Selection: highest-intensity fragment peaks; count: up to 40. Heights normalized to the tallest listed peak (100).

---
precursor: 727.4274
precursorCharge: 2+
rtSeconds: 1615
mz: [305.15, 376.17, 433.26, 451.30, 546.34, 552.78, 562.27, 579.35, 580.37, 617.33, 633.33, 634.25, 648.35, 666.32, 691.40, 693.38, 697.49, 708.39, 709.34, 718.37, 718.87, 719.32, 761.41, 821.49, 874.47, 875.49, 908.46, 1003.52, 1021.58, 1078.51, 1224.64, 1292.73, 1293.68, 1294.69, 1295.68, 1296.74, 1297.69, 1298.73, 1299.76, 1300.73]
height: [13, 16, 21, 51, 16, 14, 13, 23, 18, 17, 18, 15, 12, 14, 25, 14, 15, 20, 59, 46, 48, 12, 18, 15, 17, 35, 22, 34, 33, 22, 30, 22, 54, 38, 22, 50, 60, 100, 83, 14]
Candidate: [TMTpro]-QLAEEQK[TMTpro]
Certainty: medium, 75%
Close rivals: [TMTpro]-QLAEEAGK[TMTpro] (very low, 10%)
Precursor neutral mass: 1452.840 Da
Fragment assignments (best match):
451.30,y1
579.35,y2
708.39,y3
908.46,y5
1021.58,y6
433.26,b1
546.34,b2
617.33,b3
875.49,b5
1003.52,b6
562.27,y2-NH3
691.40,y3-NH3
718.87,precursor-H2O++

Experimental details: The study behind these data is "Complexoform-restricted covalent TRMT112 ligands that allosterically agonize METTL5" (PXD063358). Species sampled: Homo sapiens. Conditions of this sample: strain: Ramos; material: cells; extract: streptavidin enrichment of probe-labelled proteins (protein-directed ABPP); method: TMT multiplex, MS3, Orbitrap; multiplexed conditions: DMSO or competitors FWG-1A, FWG-1B, FWG-2A, FWG-2B (50 µM, 3 h) followed by alkyne probes FWG-3A, FWG-3B, FWG-4A, FWG-4B (10 µM, 1 h); fraction: 05. Proteins were cut into peptides with trypsin. The method of fragmentation was CID. Expect fragment mass errors of up to 0.5 m/z.